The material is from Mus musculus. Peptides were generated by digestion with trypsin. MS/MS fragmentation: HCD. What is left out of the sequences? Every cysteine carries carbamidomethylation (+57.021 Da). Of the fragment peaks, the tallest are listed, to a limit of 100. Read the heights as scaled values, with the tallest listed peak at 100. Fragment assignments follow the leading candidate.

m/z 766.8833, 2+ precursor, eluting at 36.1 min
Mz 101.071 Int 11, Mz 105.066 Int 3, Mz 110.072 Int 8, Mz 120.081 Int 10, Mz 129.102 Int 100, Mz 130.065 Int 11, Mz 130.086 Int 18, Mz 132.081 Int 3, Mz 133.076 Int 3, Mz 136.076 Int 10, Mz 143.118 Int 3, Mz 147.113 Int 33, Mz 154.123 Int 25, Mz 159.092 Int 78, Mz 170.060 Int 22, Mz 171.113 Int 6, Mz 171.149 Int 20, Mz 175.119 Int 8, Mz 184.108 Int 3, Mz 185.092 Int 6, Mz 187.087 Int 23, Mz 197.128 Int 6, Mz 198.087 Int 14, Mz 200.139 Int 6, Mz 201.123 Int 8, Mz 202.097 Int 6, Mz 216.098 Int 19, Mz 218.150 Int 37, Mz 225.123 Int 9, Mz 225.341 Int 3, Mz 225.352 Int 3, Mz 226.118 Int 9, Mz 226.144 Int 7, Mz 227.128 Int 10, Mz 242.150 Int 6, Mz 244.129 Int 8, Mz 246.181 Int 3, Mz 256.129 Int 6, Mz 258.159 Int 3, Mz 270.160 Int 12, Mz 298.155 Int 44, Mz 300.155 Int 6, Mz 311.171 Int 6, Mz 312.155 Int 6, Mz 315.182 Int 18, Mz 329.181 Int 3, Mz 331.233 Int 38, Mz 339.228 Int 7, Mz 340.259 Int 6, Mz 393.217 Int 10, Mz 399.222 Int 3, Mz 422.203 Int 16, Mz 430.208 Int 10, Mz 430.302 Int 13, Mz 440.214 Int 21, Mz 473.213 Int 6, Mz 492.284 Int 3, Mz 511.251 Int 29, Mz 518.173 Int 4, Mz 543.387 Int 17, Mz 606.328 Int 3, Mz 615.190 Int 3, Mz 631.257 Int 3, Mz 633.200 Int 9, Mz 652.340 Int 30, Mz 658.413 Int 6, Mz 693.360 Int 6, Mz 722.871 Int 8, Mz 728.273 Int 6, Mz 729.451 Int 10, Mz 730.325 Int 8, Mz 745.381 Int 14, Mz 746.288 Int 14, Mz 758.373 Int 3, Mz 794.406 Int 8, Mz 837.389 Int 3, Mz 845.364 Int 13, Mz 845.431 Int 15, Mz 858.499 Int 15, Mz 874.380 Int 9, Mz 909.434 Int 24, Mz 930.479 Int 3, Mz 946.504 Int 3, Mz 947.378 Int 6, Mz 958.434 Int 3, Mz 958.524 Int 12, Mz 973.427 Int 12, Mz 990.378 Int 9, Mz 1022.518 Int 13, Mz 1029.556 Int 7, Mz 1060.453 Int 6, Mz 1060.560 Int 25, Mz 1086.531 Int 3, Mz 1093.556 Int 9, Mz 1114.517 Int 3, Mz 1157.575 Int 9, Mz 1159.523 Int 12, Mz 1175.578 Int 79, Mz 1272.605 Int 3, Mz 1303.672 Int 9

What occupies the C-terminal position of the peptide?
Lysine (K).

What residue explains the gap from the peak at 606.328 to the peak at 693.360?
Taking the difference yields 87.032, in agreement with serine (S), residue mass 87.032.

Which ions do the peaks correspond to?
147.113 y1 +K, 246.181 y2 +V, 393.217 y3 +M[Oxidation], 492.284 y4 +V, 606.328 y5 +N, 693.360 y6 +S, 794.406 y7 +T, 909.434 y8 +D, 1022.518 y9 +L, 1093.556 y10 +A, 225.123 b2 +[Gln->pyro-Glu]-QL, 312.155 b3 +S, 440.214 b4 +Q, 511.251 b5 +A, 129.102 y1-H2O, 130.086 y1-NH3, 845.431 y8-CH4SO, 958.524 y9-CH4SO, 1029.556 y10-CH4SO, 422.203 b4-H2O, 197.128 a2, 758.373 precursor-NH3++, 101.071 imm. Q

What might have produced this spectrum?
[Gln->pyro-Glu]-QLSQALDTSNVM[Oxidation]VK
How sure: 99%

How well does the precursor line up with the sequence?
The computed m/z is 766.8849; the error is therefore -2.1 ppm.

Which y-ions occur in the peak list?
y1, y2, y3, y4, y5, y6, y7, y8, y9 and y10.

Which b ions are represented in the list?
b2, b3, b4 and b5.